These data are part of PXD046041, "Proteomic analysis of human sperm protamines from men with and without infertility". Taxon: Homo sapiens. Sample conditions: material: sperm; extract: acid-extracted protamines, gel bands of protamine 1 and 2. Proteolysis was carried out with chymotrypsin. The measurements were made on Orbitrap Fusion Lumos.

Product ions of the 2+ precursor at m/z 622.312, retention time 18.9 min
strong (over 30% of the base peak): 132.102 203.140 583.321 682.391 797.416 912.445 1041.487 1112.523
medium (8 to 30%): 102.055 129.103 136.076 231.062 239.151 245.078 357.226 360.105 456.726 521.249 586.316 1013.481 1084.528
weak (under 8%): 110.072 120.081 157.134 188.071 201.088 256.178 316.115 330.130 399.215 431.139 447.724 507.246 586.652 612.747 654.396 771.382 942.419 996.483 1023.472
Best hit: VRTPEVDDEAL (very strong)
PTMs: none | Backbone bonds with an ion: 8 of 10 | Precursor neutral mass: 1242.609 Da | Residues the ladder does not order: V1-R2, P4-E5
Peak annotations:
1041.487	b9
912.445	b8
1112.523	b10
682.391	b6
203.140	y2
797.416	b7
583.321	b5
132.102	y1
102.055	E immonium
245.078	int(DE)
456.726	b8^2+
1084.528	a10
360.105	int(DDE)
231.062	int(DD)
521.249	b9^2+
357.226	b3
239.151	b2-NH3
256.178	b2
399.215	b7^2+
431.139	int(DDEA)
316.115	int(DEA)
447.724	b8-H2O^2+
330.130	int(VDD)
654.396	a6
201.088	int(EA)
1023.472	b9-H2O